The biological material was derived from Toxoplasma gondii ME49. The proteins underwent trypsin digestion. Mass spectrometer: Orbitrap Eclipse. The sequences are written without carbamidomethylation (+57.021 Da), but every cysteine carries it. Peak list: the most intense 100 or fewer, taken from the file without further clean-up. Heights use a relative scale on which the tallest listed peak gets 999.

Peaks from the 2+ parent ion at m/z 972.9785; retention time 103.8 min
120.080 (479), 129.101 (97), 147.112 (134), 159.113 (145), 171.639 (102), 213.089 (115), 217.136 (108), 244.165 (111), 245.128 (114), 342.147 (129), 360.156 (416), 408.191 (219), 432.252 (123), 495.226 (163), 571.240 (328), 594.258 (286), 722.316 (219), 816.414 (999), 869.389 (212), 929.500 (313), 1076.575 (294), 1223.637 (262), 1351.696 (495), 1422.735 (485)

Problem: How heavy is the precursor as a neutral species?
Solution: 1943.942 Da [(m/z − 1.00728) × 2].

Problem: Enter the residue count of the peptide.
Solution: 18 residues long.

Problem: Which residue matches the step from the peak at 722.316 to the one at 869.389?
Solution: Between the peaks lies a gap of 147.073, matching phenylalanine (F), for which the residue mass is 147.068.

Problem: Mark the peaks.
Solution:
  147.112 y1 +K
  432.252 y4 +ADV
  816.414 y8
  929.500 y9 +I
  1076.575 y10 +F
  1223.637 y11 +F
  1351.696 y13 +GA
  1422.735 y14 +A
  213.089 b2 +DP
  360.156 b3 +F
  594.258 b5 +YA
  722.316 b7 +GA
  869.389 b8 +F
  342.147 b3-H2O
  217.136 internal-PF-CO
  245.128 internal-PF
  408.191 internal-PFY
  571.240 internal-PASEAD
  120.080 F immonium

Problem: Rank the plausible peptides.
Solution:
1. DPFYAGAFFIPASEADVK (prob. 90%)

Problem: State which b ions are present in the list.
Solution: b2, b3, b5, b7 and b8.